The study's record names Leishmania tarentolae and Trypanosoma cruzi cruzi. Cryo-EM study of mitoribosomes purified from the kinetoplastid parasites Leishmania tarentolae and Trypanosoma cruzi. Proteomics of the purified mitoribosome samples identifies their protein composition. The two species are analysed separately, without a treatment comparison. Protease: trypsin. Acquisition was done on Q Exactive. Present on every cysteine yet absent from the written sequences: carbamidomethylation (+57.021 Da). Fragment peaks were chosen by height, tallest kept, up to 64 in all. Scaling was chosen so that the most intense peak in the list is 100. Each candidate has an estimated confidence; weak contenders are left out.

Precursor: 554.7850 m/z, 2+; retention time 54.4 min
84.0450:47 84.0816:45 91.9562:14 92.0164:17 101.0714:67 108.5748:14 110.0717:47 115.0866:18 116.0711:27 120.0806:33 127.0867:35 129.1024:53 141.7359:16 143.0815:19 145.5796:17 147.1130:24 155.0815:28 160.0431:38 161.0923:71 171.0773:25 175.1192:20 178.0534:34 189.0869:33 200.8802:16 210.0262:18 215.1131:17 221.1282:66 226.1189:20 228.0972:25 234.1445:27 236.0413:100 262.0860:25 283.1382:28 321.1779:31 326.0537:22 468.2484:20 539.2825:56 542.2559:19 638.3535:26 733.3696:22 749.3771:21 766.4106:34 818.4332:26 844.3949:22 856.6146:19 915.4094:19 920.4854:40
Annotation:
| m/z | ion |
|---|---|
| 147.1130 | y1 +K |
| 234.1445 | y2 +S |
| 321.1779 | y3 +S |
| 468.2484 | y4 +F |
| 539.2825 | y5 +A |
| 638.3535 | y6 +V |
| 766.4106 | y7 +Q |
| 920.4854 | y9 +GP |
| 189.0869 | b2 +TS |
| 129.1024 | y1-H2O |
| 749.3771 | y7-NH3 |
| 171.0773 | b2-H2O |
| 228.0972 | b3-H2O |
| 161.0923 | a2 |
| 283.1382 | internal GPQ |
| 84.0450 | immonium Q-NH3 |
| 84.0816 | immonium K-NH3 |
| 101.0714 | immonium Q |
| 120.0806 | immonium F |
Likeliest peptide: TSGPQVAFSSK - 0.99
Precursor mass error: -0.5 ppm
Intensity explained: 48%
Protein: RESC1/2 CYTH-like domain-containing protein (LtaPh_2206300, A0A640KGE7)